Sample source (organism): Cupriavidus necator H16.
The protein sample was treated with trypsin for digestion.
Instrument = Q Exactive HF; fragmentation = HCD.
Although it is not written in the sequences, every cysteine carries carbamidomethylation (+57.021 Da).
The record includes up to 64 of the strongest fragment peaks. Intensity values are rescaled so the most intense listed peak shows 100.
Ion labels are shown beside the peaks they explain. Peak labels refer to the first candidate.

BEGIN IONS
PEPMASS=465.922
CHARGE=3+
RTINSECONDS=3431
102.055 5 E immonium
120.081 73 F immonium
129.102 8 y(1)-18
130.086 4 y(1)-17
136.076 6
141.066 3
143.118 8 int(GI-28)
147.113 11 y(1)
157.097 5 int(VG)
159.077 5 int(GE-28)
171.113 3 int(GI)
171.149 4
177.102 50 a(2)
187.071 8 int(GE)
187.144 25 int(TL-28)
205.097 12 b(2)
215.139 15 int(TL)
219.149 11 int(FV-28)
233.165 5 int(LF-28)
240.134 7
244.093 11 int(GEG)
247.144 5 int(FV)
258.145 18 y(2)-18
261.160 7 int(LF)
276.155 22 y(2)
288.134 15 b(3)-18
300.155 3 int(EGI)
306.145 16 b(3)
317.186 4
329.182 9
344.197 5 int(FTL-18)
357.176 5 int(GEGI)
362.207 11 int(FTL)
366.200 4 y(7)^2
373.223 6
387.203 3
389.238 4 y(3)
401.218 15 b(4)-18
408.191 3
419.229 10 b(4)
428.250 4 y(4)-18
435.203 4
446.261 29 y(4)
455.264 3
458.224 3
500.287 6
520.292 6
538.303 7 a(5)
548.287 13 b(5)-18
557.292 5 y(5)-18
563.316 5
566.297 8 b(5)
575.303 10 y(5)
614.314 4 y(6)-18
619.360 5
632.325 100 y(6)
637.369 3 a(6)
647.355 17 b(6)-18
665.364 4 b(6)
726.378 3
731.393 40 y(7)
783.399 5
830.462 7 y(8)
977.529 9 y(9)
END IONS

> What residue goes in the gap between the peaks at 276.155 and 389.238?
A residue mass of 113.084, that of leucine or isoleucine (L/I), matches the observed gap of 113.083.

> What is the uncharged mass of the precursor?
The value is 1394.744 Da, the product of (m/z − 1.00728) and 3.

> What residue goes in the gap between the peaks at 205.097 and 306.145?
A residue mass of 101.048, that of threonine (T), matches the observed gap of 101.048.

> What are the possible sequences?
GFTLFVVGEGIEK (prob. 0.99)

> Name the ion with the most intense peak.
The peak at m/z 632.325 is y(6): the last 6 residues (GEGIEK), charge 1+.

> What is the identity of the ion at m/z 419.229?
The signal at m/z 419.229 is annotated b(4): the first 4 residues (GFTL), charge 1+.

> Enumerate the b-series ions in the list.
b2, b3, b4, b5 and b6.

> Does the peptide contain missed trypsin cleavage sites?
Missed sites: 0.